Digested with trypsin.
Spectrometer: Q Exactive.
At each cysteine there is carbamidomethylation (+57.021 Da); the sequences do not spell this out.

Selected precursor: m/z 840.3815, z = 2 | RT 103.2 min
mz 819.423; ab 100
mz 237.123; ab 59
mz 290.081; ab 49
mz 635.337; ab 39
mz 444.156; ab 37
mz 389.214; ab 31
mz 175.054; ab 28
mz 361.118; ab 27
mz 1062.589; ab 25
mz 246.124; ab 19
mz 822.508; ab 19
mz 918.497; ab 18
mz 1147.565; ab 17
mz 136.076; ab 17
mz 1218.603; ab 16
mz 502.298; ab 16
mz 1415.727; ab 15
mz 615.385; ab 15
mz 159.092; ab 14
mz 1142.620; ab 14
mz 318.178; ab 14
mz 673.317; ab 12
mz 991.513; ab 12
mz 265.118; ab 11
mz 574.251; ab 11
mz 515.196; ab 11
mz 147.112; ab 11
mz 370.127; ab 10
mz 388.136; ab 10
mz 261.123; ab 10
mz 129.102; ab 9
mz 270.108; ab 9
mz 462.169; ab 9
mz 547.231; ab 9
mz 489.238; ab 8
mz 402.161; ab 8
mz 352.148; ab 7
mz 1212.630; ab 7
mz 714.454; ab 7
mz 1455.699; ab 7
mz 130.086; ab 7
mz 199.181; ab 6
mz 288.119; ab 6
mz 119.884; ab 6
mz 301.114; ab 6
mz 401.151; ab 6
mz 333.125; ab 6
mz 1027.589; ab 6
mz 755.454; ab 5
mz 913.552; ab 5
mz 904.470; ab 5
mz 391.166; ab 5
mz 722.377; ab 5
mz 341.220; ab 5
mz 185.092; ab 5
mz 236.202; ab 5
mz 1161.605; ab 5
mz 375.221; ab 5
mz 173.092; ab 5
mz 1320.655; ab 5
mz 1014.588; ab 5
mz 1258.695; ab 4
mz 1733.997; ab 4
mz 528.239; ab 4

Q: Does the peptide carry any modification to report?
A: Yes - carbamylation on the N-terminus.

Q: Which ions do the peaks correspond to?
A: 129.102 -> y(1)-H2O; 130.086 -> y(1)-NH3; 136.076 -> imm Y; 147.112 -> y(1); 173.092 -> int(AT); 175.054 -> b(1); 185.092 -> int(PS); 261.123 -> int(PY); 270.108 -> int(DAT-H2O); 288.119 -> int(DAT); 290.081 -> b(2); 301.114 -> int(AND); 333.125 -> a(3); 361.118 -> b(3); 375.221 -> y(3); 402.161 -> int(TAND); 444.156 -> b(4)-H2O; 462.169 -> b(4); 489.238 -> int(PYEV); 515.196 -> b(5)-H2O; 574.251 -> int(PSPYE); 635.337 -> y(5); 673.317 -> int(PSPYEV); 722.377 -> y(6); 819.423 -> y(7); 918.497 -> y(8); 1147.565 -> y(10); 1218.603 -> y(11)

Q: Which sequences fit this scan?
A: [Carbamyl]-MDATANDVPSPYEVK (fairly confident, 90%)

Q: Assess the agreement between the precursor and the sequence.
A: A theoretical m/z of 840.3827 puts the error at -1.4 ppm.

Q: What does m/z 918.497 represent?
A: m/z 918.497 is due to y(8), that is, the last 8 residues (VPSPYEVK), charge 1+.